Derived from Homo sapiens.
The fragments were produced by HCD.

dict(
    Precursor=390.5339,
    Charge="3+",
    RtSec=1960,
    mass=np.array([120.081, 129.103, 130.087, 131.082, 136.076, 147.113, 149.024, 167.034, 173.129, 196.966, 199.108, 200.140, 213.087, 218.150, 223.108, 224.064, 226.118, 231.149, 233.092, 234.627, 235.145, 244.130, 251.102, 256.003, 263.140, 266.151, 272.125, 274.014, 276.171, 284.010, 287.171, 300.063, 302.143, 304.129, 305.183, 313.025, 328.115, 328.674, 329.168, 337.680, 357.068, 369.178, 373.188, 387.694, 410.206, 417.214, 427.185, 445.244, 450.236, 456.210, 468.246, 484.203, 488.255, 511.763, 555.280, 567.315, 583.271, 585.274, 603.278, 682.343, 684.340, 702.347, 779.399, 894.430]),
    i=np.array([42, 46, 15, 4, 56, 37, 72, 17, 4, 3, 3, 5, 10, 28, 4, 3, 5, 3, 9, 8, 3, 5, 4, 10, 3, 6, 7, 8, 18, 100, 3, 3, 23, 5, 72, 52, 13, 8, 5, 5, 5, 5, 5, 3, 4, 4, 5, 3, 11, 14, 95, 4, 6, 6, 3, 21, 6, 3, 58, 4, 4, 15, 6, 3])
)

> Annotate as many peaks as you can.
468.246 [y4], 305.183 [y3], 603.278 [b5], 136.076 [immonium Y], 129.103 [y1-H2O], 120.081 [immonium F], 147.113 [y1], 218.150 [y2], 302.143 [b5^2+], 567.315 [y5], 276.171 [b2], 702.347 [b6], 130.087 [y1-NH3], 456.210 [internal KDPD], 328.115 [internal DPD], 450.236 [y4-H2O], 213.087 [internal DP], 233.092 [internal YS-H2O], 234.627 [y4^2+], 488.255 [b4], 511.763 [y9^2+], 779.399 [y7], 373.188 [b3-H2O], 427.185 [internal DPDV], 244.130 [internal KD], 200.140 [y2-H2O], 684.340 [b6-H2O], 682.343 [y6], 223.108 [internal YS-CO], 251.102 [internal YS], 585.274 [b5-H2O], 287.171 [y3-H2O], 235.145 [internal VY-CO], 894.430 [y8], 263.140 [internal VY]

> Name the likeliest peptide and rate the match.
#1 FKDPDVYSAK (almost certain)